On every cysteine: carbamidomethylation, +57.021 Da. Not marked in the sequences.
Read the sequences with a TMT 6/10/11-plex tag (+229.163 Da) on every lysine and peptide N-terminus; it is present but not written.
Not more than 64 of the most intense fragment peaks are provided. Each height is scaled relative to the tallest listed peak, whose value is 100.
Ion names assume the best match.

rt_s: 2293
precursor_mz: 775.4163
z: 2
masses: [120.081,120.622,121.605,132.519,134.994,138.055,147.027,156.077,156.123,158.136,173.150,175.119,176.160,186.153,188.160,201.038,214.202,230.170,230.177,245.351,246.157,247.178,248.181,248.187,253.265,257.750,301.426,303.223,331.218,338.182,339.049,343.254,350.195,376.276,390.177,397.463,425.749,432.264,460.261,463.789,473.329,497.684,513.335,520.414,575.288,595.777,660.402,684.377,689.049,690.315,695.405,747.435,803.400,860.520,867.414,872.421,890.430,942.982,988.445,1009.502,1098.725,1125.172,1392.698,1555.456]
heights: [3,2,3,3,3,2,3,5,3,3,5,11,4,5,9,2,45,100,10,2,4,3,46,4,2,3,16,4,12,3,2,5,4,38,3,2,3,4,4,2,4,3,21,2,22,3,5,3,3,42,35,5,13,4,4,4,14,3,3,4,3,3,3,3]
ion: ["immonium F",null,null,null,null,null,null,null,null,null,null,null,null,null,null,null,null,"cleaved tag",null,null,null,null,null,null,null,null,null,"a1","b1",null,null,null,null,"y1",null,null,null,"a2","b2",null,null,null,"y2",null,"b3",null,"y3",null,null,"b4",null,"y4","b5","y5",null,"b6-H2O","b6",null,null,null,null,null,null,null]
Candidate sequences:
- TEDDLSFHK, 99%
Mods: only the fixed ones
Chemical formula: C63[13C]8H110N14[15N]2O22
Intensity explained: 50%
Bond coverage: 8 of 8
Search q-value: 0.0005
Source protein: Tyrosine-protein kinase Fyn (Fyn, P39688)
Species: Mus musculus
Observed mass: 1548.818 Da

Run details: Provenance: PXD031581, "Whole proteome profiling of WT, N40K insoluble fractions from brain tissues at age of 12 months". organism=Mus musculus. Experimental condition: run type: fraction series; material: hippocampus; time: 12 months of age; extract: RIPA-insoluble fraction (8 M urea, 2% SDS); tmt mix: wild type and N40K transgenic; fraction: 32. Enzymatic digestion was performed using trypsin. Instrument: Q Exactive HF, HCD.